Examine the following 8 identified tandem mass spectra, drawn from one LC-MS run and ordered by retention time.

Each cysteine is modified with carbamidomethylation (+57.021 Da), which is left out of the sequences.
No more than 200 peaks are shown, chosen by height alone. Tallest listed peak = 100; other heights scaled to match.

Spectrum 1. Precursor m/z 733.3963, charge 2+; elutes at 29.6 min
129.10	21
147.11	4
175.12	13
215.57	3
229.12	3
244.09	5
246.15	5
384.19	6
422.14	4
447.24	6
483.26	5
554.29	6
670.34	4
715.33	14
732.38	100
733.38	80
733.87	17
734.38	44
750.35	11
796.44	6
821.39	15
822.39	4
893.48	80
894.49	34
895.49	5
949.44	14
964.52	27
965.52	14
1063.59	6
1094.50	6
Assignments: y1 at 175.12; b5-18 at 384.19; y9^2 at 447.24; b6-18 at 483.26; b7-18 at 554.29; y8 at 796.44; y9 at 893.48; y9+i at 894.49; y9+2i at 895.49; b11 at 964.52; b11+i at 965.52; y11 at 1063.59
Possible peptides:
  AATGTVAPPPTAASPR as its M+1 isotope, 0.90

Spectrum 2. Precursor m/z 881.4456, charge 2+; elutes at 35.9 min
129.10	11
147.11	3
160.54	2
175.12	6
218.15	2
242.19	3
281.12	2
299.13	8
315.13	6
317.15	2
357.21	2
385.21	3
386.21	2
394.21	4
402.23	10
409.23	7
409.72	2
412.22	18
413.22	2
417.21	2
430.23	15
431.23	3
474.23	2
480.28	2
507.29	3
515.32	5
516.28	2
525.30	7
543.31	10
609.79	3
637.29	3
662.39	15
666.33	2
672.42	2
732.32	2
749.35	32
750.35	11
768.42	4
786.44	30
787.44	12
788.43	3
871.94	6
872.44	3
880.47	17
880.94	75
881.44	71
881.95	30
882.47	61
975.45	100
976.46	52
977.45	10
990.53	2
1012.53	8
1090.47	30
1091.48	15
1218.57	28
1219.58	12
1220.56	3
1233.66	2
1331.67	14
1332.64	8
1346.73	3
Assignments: y1 at 175.12; internal-LK at 242.19; b4-18 at 299.13; b4 at 317.15; internal-LKD at 357.21; b8-17^2 at 385.21; a5 at 402.23; b5-18 at 412.22; b5-18+i at 413.22; b5 at 430.23; b5+i at 431.23; a6 at 515.32; b6-18 at 525.30; b6 at 543.31; y10^2 at 609.79; y11^2 at 666.33; y6-17 at 732.32; y6 at 749.35; b8-18 at 768.42; b8 at 786.44; b8+i at 787.44; p-18^2 at 871.94; p-18^2+i at 872.44; p^2 at 880.94; p^2+i at 881.44; p^2+2i at 881.95; y8 at 975.45; y8+i at 976.46; y8+2i at 977.45; b10 at 1012.53; y9 at 1090.47; y9+i at 1091.48; y10 at 1218.57; y10+i at 1219.58; y11 at 1331.67
Possible peptides:
  AGSTLLKDPEPGYQER as its M+1 isotope, 0.90

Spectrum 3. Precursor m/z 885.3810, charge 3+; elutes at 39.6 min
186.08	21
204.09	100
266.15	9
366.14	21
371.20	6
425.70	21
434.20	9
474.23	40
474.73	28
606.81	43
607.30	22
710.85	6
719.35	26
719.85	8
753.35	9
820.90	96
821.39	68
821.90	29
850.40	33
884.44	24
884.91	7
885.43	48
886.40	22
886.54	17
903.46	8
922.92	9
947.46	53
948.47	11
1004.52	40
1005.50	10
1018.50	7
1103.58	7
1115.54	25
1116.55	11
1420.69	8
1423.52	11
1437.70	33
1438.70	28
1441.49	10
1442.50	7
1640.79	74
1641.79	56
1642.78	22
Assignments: internal-PPA at 266.15; y8^2 at 425.70; y9^2 at 474.23; y9^2+i at 474.73; y12^2 at 606.81; y7 at 753.35; y8 at 850.40; y9 at 947.46; y9+i at 948.47; y10 at 1018.50; y11 at 1115.54; y11+i at 1116.55; b13-18 at 1423.52; b13 at 1441.49; b13+i at 1442.50
Possible peptides:
  YDDDDNSGHYATSPPAPPPSSYGSR as its M+1 isotope, 0.90

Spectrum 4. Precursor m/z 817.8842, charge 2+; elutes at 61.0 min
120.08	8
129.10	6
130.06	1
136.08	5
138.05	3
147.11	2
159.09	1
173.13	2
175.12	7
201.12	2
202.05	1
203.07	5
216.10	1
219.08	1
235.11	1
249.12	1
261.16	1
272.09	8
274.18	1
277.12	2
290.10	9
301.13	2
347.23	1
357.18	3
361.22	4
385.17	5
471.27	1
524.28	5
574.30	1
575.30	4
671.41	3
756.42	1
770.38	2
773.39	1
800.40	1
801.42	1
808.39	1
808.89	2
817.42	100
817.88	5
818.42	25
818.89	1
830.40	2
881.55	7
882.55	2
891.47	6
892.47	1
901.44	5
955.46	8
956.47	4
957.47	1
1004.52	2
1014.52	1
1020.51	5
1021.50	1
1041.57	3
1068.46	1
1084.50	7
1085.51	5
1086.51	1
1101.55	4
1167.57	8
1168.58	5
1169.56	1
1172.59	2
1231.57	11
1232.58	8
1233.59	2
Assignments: immonium F at 120.08; immonium Y at 136.08; internal-SI-28 at 173.13; y1 at 175.12; internal-SI at 201.12; b2 at 203.07; internal-FE-28 at 249.12; internal-IF at 261.16; b3-18 at 272.09; y2 at 274.18; internal-FE at 277.12; b3 at 290.10; y3 at 361.22; b4-18 at 385.17; y4 at 524.28; y6 at 770.38; y8-64 at 891.47; y8-64+i at 892.47; y8 at 955.46; y8+i at 956.47; y8+2i at 957.47; y9-64 at 1020.51; y9-64+i at 1021.50; y9 at 1084.50; y9+i at 1085.51; y9+2i at 1086.51; y10-64 at 1167.57; y10-64+i at 1168.58; y10 at 1231.57; y10+i at 1232.58
Possible peptides:
  SDSIFEGQM(ox)VYSVR as its M+1 isotope, 0.99

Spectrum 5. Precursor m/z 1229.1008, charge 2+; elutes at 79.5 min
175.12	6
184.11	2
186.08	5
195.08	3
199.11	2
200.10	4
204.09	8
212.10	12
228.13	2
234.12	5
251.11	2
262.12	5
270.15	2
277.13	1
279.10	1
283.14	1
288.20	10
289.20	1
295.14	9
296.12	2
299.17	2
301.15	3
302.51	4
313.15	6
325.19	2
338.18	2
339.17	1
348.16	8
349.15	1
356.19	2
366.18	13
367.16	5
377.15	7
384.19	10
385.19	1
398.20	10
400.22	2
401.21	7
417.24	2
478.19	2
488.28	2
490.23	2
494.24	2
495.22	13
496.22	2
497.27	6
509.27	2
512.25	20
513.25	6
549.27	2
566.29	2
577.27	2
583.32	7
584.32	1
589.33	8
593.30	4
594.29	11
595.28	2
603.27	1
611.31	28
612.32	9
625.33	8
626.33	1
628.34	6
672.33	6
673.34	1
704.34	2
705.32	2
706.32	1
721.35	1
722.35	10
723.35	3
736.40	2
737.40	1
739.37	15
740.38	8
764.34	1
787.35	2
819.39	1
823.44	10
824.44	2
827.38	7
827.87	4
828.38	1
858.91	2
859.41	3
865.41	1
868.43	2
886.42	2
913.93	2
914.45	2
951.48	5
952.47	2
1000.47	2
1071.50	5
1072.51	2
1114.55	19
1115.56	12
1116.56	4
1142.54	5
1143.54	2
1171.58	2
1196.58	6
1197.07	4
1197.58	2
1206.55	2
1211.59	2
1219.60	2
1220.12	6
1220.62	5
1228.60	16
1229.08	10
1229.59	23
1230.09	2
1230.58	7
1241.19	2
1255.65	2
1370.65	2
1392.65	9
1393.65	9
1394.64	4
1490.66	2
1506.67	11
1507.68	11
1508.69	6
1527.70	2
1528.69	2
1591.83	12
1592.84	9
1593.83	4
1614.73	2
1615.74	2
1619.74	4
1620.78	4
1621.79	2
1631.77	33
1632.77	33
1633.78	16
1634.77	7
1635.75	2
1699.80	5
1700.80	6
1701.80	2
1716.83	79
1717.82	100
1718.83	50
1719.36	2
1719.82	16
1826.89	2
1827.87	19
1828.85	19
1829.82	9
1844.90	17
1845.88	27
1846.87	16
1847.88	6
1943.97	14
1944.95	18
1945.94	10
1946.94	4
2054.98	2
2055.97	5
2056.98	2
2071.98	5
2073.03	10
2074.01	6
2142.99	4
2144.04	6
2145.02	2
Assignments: y1 at 175.12; a2 at 184.11; b2-17 at 195.08; internal-PT at 199.11; internal-AQ at 200.10; b2 at 212.10; internal-QV at 228.13; internal-PTA at 270.15; internal-YD at 279.10; internal-TAQ-18 at 283.14; y2 at 288.20; y2+i at 289.20; b3-18 at 295.14; b3-17 at 296.12; internal-AQV at 299.17; internal-TAQ at 301.15; b3 at 313.15; internal-VQP at 325.19; a4 at 356.19; b4-18 at 366.18; b4-17 at 367.16; b4 at 384.19; b4+i at 385.19; internal-PTAQ at 398.20; y3-17 at 400.22; y3 at 417.24; y4 at 488.28; b5-18 at 494.24; b5-17 at 495.22; b5-17+i at 496.22; internal-PTAQV at 497.27; b5 at 512.25; b5+i at 513.25; a6 at 583.32; y5 at 589.33; b6-18 at 593.30; b6-17 at 594.29; b6 at 611.31; b6+i at 612.32; internal-PTAQVQ at 625.33; internal-PTAQVQ+i at 626.33; b7-17 at 722.35; b7-17+i at 723.35; y6 at 736.40; y6+i at 737.40; b7 at 739.37; b7+i at 740.38; b8-17 at 819.39; y7 at 823.44; y7+i at 824.44; y14^2 at 858.91; y14^2+i at 859.41; y15-18^2 at 913.93; y8 at 951.48; y9 at 1114.55; y9+i at 1115.56; y9+2i at 1116.56; p-17^2 at 1219.60; y11 at 1392.65; y11+i at 1393.65; y11+2i at 1394.64; y12 at 1506.67; y12+i at 1507.68; y12+2i at 1508.69; y14-17 at 1699.80; y14-17+i at 1700.80; y14-17+2i at 1701.80; y14 at 1716.83; y14+i at 1717.82; y14+2i at 1718.83; y14+3i at 1719.82; y15-18 at 1826.89; y15-17 at 1827.87; y15 at 1844.90; y16 at 1943.97; y17-17 at 2054.98; y17-17+i at 2055.97; y17-17+2i at 2056.98; y17 at 2071.98
Possible peptides:
  NPTAQVQPLNYDYQSFTAEIR as its M+2 isotope, 0.95
  NPTAQVQPLN(deam)YDYQSFTAEIR as its M+1 isotope, 0.05
Deamidation and a 13C precursor both add about 1 Da.

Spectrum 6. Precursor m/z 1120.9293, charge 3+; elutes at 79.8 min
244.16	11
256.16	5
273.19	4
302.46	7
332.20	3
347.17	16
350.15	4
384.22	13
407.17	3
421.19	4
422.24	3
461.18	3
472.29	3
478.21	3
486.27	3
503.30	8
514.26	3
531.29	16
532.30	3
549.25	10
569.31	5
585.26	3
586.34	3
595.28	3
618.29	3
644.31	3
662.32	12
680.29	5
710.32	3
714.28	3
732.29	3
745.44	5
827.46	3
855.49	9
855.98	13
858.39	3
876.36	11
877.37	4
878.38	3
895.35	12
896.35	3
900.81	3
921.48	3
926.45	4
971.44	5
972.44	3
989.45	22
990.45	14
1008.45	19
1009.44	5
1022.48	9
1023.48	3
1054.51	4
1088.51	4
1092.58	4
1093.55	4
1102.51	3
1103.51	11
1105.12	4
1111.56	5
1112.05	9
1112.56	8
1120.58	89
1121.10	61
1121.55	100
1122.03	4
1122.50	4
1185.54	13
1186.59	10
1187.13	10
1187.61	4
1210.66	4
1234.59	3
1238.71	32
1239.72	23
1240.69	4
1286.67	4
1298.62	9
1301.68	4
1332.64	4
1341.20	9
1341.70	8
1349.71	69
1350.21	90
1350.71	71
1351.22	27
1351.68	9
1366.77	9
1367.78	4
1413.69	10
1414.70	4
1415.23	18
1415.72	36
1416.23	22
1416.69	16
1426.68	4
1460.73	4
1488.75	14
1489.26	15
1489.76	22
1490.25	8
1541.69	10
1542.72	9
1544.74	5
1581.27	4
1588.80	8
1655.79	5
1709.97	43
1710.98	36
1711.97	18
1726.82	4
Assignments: b3 at 256.16; internal-AQF at 347.17; b4 at 384.22; internal-QFM at 407.17; internal-PFVK at 472.29; internal-AQFM at 478.21; a5 at 503.30; b5-17 at 514.26; b5 at 531.29; b5+i at 532.30; b6-18 at 644.31; b6 at 662.32; y6 at 745.44; y15^2 at 855.49; y15^2+i at 855.98; y19^2 at 1105.12; p^3 at 1120.58; y11 at 1238.71; y11+i at 1239.72; y23-17^2 at 1341.20; y23-17^2+i at 1341.70; y23^2 at 1349.71; y23^2+i at 1350.21; y23^2+2i at 1350.71; y23^2+3i at 1351.22; y12 at 1366.77; y12+i at 1367.78; b25-17^2 at 1413.69; y24^2 at 1415.23; y24^2+i at 1415.72; y24^2+2i at 1416.23; y25^2 at 1488.75; y25^2+i at 1489.26; y25^2+2i at 1489.76; y25^2+3i at 1490.25; y15 at 1709.97; y15+i at 1710.98
Possible peptides:
  AIAQFMPTQYQEEIPFVKPAPIDEVEIKK as its M+1 isotope, 0.90

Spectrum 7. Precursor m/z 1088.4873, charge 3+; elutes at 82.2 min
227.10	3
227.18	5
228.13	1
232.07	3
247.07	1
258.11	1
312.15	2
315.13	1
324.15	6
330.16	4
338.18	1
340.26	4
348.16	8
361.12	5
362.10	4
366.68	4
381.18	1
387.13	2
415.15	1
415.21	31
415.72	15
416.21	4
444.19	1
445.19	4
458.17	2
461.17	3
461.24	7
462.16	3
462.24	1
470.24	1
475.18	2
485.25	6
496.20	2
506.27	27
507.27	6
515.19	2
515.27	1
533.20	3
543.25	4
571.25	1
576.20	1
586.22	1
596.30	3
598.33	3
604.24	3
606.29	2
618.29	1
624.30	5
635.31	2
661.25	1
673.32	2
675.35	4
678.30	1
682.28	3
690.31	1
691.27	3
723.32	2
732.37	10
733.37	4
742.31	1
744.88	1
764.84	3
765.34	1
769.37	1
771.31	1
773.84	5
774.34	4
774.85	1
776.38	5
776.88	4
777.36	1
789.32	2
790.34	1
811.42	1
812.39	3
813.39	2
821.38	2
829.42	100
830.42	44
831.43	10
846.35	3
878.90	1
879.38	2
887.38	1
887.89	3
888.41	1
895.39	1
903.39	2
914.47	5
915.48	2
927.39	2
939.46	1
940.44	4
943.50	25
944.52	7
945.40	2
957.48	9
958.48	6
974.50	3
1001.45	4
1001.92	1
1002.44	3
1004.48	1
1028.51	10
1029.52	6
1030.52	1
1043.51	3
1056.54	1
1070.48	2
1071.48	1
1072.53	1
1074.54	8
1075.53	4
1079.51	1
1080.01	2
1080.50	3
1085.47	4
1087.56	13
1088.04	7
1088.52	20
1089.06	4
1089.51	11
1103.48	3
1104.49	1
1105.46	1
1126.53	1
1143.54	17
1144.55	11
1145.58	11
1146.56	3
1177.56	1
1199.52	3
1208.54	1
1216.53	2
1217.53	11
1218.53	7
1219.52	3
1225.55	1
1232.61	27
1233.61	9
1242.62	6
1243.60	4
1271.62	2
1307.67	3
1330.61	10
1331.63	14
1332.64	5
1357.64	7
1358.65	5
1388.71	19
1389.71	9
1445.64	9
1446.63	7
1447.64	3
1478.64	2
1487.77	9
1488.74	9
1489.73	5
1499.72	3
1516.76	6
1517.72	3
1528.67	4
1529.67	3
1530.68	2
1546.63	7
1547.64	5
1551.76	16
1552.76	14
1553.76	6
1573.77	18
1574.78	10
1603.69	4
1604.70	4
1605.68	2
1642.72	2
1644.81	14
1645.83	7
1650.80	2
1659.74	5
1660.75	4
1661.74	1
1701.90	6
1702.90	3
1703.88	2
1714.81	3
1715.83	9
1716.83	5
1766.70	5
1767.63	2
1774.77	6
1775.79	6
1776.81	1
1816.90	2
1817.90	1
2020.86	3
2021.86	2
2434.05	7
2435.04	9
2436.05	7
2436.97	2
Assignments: internal-PE at 227.10; internal-DM at 247.07; b3 at 258.11; internal-SEL-18 at 312.15; internal-DAQ at 315.13; internal-PPE at 324.15; internal-SEL at 330.16; internal-DMD at 362.10; y6^2 at 366.68; y7^2 at 415.21; y7^2+i at 415.72; b4 at 444.19; internal-SELD at 445.19; internal-DMDV at 461.17; y8-18^2 at 470.24; internal-LDMD at 475.18; y4 at 506.27; y4+i at 507.27; b5 at 543.25; y5-17 at 618.29; y5 at 635.31; b6 at 690.31; b13^2 at 723.32; y6 at 732.37; y6+i at 733.37; b14-18^2 at 764.84; b14-18^2+i at 765.34; b14^2 at 773.84; b14^2+i at 774.34; b14^2+2i at 774.85; b7 at 777.36; y7-18 at 811.42; y7-17 at 812.39; y7-17+i at 813.39; b15-18^2 at 821.38; y7 at 829.42; y7+i at 830.42; y7+2i at 831.43; b16-18^2 at 878.90; b16^2 at 887.89; y8-18 at 939.46; y8-17 at 940.44; y8 at 957.48; y8+i at 958.48; b9 at 1001.45; b18-18^2 at 1001.92; b9+i at 1002.44; y9 at 1028.51; y9+i at 1029.52; y9+2i at 1030.52; b10-18 at 1070.48; b10-18+i at 1071.48; y10-17 at 1126.53; y10 at 1143.54; y10+i at 1144.55; b11-18 at 1199.52; b22-18^2 at 1208.54; b11 at 1217.53; b11+i at 1218.53; b11+2i at 1219.52; y11 at 1242.62; b12 at 1330.61; y12 at 1357.64; y12+i at 1358.65; b13 at 1445.64; b13+i at 1446.63; b13+2i at 1447.64; b14-18 at 1528.67; b14-18+i at 1529.67; b14-18+2i at 1530.68; y14 at 1603.69; y14+i at 1604.70; b15 at 1659.74; b16 at 1774.77; b16+i at 1775.79; b18 at 2020.86; b18+i at 2021.86; b22 at 2434.05; b22+i at 2435.04; b22+2i at 2436.05
Possible peptides:
  AADWVFSHSSELDTLDMDVDAQPPEPSFR as its M+1 isotope, 0.99

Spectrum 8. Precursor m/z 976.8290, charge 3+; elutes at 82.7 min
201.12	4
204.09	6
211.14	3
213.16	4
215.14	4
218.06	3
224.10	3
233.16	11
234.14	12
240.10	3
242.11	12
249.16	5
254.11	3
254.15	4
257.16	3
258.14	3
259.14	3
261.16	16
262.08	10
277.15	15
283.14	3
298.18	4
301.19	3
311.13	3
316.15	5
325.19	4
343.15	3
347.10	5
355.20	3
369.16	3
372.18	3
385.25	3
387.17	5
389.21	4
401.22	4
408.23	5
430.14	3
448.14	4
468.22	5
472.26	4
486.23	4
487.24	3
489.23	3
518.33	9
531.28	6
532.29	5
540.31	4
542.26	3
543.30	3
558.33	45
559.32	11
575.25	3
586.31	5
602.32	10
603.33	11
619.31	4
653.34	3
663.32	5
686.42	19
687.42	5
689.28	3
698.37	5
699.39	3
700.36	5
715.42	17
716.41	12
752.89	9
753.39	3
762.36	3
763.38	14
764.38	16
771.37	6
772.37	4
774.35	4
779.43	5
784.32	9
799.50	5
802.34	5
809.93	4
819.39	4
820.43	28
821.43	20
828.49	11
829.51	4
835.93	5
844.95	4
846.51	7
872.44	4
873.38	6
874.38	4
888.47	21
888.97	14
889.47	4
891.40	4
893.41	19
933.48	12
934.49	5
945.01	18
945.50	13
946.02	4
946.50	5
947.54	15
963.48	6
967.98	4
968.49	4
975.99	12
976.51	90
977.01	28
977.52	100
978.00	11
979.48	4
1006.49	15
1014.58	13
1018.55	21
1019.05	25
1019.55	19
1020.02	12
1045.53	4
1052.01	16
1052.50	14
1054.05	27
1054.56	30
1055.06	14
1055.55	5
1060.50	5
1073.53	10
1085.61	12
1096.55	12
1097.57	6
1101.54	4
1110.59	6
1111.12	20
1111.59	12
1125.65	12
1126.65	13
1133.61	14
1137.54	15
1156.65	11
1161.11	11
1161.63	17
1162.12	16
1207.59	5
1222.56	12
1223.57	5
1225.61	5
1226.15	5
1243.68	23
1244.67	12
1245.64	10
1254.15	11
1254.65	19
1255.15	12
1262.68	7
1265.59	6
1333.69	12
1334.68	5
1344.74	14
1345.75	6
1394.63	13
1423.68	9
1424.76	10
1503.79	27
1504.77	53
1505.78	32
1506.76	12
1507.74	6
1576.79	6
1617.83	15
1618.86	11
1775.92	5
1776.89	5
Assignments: y2 at 234.14; b3-18 at 242.11; internal-PNI at 325.19; internal-CGE at 347.10; internal-TCGE at 448.14; y5-18 at 540.31; y5 at 558.33; y6 at 686.42; y14^2 at 752.89; y14^2+i at 753.39; y7 at 799.50; b8-18 at 802.34; y16^2 at 844.95; b9-18 at 873.38; b9-18+i at 874.38; y17^2 at 888.47; y18^2 at 945.01; y9 at 1014.58; y19^2 at 1018.55; y19^2+i at 1019.05; y19^2+2i at 1019.55; y20-17^2 at 1045.53; y20^2 at 1054.05; y10 at 1085.61; y21^2 at 1110.59; y11 at 1156.65; y22^2 at 1161.11; y12 at 1243.68; y24-17^2 at 1245.64; y24^2 at 1254.15; y24^2+i at 1254.65; y24^2+2i at 1255.15; y13 at 1344.74; y13+i at 1345.75; y14 at 1504.77; y14+i at 1505.78; y15 at 1617.83; y17 at 1775.92
Possible peptides:
  ASTCGETLAFLSAICTSAASQIKPNISK as its M+2 isotope, 0.99

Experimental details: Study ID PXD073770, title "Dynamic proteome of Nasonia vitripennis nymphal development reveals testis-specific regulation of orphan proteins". The biological material was derived from Nasonia vitripennis. The proteins were cleaved with trypsin. What were the spectra measured on? Q Exactive HF.